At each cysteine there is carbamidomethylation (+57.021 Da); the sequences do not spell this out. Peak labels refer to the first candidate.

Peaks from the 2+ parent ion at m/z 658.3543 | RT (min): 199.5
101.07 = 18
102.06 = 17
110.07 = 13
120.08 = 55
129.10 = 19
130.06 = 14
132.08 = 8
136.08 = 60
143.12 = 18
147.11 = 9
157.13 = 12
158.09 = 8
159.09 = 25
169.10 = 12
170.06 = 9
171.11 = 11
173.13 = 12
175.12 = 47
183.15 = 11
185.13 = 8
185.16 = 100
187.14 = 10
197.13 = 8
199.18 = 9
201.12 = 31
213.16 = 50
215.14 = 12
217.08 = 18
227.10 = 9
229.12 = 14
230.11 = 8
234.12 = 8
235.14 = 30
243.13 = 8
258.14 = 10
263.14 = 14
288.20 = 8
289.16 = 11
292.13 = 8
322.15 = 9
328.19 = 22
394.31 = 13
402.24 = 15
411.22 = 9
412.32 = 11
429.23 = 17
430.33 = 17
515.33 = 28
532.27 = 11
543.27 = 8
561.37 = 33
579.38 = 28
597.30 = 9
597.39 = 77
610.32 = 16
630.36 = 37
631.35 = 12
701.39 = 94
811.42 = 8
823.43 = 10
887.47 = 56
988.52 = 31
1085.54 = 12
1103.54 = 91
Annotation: y1 +R (175.12); y2 +N (289.16); y3 +L (402.24); y4 +I (515.33); y5 +D (630.36); y6 +A (701.39); y7 +W (887.47); y8 +T (988.52); y9 +N(deam) (1103.54); b2 +VL (213.16); b3 +N(deam) (328.19); b4 +T (429.23); y1-NH3 (158.09); y9-H2O (1085.54); y9-H2O++ (543.27); b4-H2O (411.22); b5-H2O (597.30); a2 (185.16); internal-LN(deam)-CO (201.12); internal-N(deam)T (217.08); internal-LN(deam) (229.12); Imm-W (159.09)
Assignment: VLN(deam)TWADILNR, about even, 50% / VIN(deam)TWADIINR, about even, 50%
These differ only by I and L, which have the same mass.
Precursor neutral mass: 1314.694 Da

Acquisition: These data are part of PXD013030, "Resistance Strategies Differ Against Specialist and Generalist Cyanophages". Sample conditions: organism: Synechococcus; treatment: cyanophage infection. Digested with trypsin. Setup: Q Exactive, HCD.